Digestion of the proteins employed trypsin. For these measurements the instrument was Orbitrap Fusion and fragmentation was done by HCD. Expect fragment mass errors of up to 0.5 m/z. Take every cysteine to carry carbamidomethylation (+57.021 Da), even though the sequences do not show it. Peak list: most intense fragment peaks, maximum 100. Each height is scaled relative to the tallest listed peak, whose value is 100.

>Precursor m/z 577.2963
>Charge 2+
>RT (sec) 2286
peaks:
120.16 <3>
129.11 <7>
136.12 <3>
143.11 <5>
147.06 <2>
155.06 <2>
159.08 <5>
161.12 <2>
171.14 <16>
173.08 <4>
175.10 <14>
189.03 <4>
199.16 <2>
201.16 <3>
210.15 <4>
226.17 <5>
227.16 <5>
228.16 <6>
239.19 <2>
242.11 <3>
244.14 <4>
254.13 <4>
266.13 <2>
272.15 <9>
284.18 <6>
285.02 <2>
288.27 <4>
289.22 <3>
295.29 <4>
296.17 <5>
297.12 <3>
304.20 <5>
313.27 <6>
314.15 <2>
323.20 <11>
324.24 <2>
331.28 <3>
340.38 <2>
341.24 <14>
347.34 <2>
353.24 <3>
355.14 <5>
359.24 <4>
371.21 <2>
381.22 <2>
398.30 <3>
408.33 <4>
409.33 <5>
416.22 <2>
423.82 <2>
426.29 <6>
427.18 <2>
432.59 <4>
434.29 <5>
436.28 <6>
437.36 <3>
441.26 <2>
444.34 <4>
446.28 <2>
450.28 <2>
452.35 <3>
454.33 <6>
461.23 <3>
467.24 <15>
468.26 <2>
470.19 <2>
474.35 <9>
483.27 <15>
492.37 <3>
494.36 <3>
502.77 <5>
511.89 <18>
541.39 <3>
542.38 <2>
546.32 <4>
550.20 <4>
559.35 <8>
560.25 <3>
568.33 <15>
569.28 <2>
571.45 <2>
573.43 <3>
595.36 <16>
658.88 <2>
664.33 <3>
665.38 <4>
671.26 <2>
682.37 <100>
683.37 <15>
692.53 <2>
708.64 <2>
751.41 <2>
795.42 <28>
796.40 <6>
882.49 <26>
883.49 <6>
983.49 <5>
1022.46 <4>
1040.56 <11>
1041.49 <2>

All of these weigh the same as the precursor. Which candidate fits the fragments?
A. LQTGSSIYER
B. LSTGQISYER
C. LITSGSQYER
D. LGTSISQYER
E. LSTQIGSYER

Select D (LGTSISQYER). How many b and y ions does each candidate match? 5 for A, 9 for B, 9 for C, 17 for D and 6 for E.

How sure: secure, 99%
Assignments:
- 175.10: y1
- 304.20: y2
- 467.24: y3
- 595.36: y4
- 682.37: y5
- 795.42: y6
- 882.49: y7
- 983.49: y8
- 1040.56: y9
- 171.14: b2
- 272.15: b3
- 359.24: b4
- 559.35: b6
- 450.28: y3-NH3
- 664.33: y5-H2O
- 483.27: y8-H2O^2
- 511.89: y9-H2O^2
- 254.13: b3-H2O
- 341.24: b4-H2O
- 454.33: b5-H2O
- 541.39: b6-H2O
- 143.11: a2
- 244.14: a3
- 331.28: a4
- 568.33: parent-H2O^2
- 136.12: imm. Y
- 468.26: y3 13C
- 560.25: b6 13C
- 683.37: y5 13C
- 796.40: y6 13C
- 883.49: y7 13C
- 1041.49: y9 13C